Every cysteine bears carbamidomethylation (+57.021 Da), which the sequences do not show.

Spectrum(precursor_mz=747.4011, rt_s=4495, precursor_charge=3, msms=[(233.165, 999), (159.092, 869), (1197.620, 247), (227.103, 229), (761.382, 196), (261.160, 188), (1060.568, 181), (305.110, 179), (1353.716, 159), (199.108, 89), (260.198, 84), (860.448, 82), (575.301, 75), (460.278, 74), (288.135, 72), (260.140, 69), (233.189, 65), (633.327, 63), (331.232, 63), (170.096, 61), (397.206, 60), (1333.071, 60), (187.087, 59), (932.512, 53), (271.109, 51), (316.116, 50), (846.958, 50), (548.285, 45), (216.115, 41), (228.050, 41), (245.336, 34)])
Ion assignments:
m/z 260.198: y2
m/z 331.232: y3
m/z 460.278: y4
m/z 575.301: y5
m/z 761.382: y6
m/z 860.448: y7
m/z 1060.568: y9
m/z 1197.620: y10
m/z 1353.716: y12
m/z 846.958: y15^2
m/z 261.160: b2
m/z 548.285: b4
m/z 233.165: a2
m/z 199.108: TP internal
m/z 227.103: PE internal
m/z 260.140: WT-28 internal
m/z 288.135: WT internal
m/z 316.116: DEA internal
m/z 397.206: PELG internal
m/z 159.092: imm. W
Peptide call: FIWTPELGVHSLVWDEALK
P(correct): 99%
PTMs: none | Elemental formula: C108H158N24O28 | Precursor error: +6.1 ppm | Intensity explained: 85% | Protein match: Catalase (SMACR_04557, A0A8S8ZIV8) | Residues: 284-302 | Order not fixed by the main ion series: F1-I2, W3-T4, P5-L7, G8-V9, S11-L12, L18-K19

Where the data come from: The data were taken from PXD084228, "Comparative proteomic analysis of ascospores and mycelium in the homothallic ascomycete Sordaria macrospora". The biological source of the sample is Sordaria macrospora. The proteins were cleaved with trypsin. Acquisition details: instrument Q Exactive HF, fragmentation HCD.